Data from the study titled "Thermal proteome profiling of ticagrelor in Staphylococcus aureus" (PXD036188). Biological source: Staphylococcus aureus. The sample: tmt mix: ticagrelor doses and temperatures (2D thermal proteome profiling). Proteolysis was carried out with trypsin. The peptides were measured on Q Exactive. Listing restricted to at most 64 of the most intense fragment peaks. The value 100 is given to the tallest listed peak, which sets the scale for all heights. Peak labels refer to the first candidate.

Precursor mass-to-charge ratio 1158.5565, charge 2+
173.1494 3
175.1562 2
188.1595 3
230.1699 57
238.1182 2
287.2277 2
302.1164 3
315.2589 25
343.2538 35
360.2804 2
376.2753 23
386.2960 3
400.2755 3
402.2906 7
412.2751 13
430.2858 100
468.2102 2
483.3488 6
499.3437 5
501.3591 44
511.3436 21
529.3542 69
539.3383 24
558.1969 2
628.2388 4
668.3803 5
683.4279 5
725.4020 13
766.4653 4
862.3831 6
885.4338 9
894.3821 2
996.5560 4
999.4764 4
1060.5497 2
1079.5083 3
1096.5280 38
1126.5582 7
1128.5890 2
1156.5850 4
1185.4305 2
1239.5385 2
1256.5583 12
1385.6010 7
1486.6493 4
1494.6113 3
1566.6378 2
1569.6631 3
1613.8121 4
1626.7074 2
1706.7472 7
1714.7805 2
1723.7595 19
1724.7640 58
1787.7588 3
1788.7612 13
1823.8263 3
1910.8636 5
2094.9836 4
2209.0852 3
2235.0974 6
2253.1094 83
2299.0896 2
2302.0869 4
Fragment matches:
y1+: 376.2753
y2+: 539.3383
y3+: 668.3803
y4+: 725.4020
y5+: 885.4338
y6+: 999.4764
y7+: 1096.5280
y8+: 1256.5583
y9+: 1385.6010
y10+: 1486.6493
y13+: 1787.7588
y13++: 894.3821
b1+: 343.2538
b2+: 430.2858
b3+: 529.3542
b5+: 683.4279
b8+: 1060.5497
y7-NH3+: 1079.5083
y8-NH3+: 1239.5385
y12-CH4SO+: 1626.7074
y13-CH4SO+: 1723.7595
y13-CH4SO++: 862.3831
b2-H2O+: 412.2751
b3-H2O+: 511.3436
b6-CH4SO+: 766.4653
b8-CH4SO+: 996.5560
b9-CH4SO+: 1156.5850
a1+: 315.2589
a2+: 402.2906
a3+: 501.3591
parent-CH4SO++: 1126.5582
PGM(+15.99) internal: 302.1164
PNC(+57.02)GE internal: 558.1969
intact tag: 230.1699
Putative peptide: (+229.16)-ISVPGM(+15.99)TEC(+57.02)PNC(+57.02)GEYK(+229.16) [99%]
Calculated mass: 2315.1002 Da
Precursor error: -0.7 ppm
Matched intensity: 71%
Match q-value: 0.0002
Protein: Large ribosomal subunit protein bL32 (rpmF, P66209)
Protein positions: 22-37
Protein's organism: Staphylococcus aureus
Observed mass: 2315.098 Da